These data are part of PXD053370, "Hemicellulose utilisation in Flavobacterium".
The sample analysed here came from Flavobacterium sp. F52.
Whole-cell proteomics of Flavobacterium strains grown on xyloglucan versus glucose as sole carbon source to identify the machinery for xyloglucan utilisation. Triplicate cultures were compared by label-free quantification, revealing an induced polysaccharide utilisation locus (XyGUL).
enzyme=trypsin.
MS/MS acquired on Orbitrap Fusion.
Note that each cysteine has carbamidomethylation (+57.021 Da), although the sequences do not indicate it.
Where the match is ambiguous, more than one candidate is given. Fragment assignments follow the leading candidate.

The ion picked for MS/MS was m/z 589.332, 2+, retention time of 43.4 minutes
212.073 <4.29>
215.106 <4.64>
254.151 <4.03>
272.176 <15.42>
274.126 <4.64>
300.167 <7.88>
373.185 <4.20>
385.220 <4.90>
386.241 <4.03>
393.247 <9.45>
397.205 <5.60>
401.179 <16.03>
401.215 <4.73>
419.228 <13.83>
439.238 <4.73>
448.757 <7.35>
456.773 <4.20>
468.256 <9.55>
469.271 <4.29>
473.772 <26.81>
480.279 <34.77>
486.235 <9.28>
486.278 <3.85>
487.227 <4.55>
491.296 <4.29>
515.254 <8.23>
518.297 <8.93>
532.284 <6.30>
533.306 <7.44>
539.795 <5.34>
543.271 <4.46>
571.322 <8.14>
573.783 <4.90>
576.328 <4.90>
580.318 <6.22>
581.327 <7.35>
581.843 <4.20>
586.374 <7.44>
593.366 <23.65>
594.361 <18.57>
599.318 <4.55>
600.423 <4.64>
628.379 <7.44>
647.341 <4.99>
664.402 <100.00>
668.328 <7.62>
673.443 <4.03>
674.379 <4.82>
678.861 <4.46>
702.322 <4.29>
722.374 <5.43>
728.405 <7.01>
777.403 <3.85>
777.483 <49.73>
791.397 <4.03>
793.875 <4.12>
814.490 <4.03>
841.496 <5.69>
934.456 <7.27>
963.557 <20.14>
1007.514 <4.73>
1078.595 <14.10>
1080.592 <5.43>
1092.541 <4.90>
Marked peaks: 215.106 b2, 272.176 internal WI-CO, 300.167 internal WI, 373.185 a3, 393.247 y3, 401.179 b3, 419.228 internal ALSF, 473.772 y8-NH3^2, 480.279 y4, 486.235 internal DWIA, 539.795 y9^2, 576.328 y5-NH3, 580.318 precursor-H2O^2, 593.366 y5, 664.402 y6, 777.483 y7, 963.557 y8, 1078.595 y9
Match: VDWIALSFVK [high, 99%]
Calculated monoisotopic mass: 1176.6543 Da | Intensity explained: 58%